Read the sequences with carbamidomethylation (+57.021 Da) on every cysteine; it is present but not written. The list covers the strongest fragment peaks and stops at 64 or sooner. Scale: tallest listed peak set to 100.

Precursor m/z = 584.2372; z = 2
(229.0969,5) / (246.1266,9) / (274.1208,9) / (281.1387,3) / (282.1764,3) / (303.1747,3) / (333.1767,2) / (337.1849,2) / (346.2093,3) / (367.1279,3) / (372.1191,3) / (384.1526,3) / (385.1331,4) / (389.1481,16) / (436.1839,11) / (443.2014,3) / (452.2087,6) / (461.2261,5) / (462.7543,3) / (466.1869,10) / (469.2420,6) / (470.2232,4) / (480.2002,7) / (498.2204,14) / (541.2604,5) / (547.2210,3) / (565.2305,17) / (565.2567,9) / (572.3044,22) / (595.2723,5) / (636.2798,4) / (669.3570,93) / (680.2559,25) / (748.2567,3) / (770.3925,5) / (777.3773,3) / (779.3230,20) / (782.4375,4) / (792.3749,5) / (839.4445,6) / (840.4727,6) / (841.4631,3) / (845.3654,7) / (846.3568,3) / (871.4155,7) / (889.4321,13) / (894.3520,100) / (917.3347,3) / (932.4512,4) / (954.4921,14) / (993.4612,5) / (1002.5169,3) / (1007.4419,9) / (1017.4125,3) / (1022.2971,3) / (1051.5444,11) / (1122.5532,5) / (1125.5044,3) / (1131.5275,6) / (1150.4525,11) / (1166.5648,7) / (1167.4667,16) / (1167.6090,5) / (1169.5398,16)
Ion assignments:
* 436.1839 = y3
* 565.2305 = y4
* 680.2559 = y5
* 779.3230 = y6
* 894.3520 = y7
* 1007.4419 = y8
* 274.1208 = b2
* 389.1481 = b3
* 547.2210 = y4-H2O
* 246.1266 = a2
* 1167.4667 = precursor
Putative peptide: CIDVDECEK (prob. 99%)
Mods: only the fixed ones
Elemental formula: C45H74N12O20S2
Calculated mass: 1166.4584 Da
Precursor error: +1.3 ppm
Matched intensity: 38%
From protein: Fibrillin-1 (FBN1, P35555)
Position in protein: 488-496
Precursor neutral mass: 1166.460 Da
Residues the ladder does not order: C7-K9

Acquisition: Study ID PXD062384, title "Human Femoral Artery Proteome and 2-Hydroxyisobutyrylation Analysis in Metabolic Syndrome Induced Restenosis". In terms of species, the sample is from Homo sapiens. Proteins were subjected to digestion with trypsin. The peptides were measured on timsTOF Pro. Fragments with a clear isotope pattern were recalculated as singly charged ions.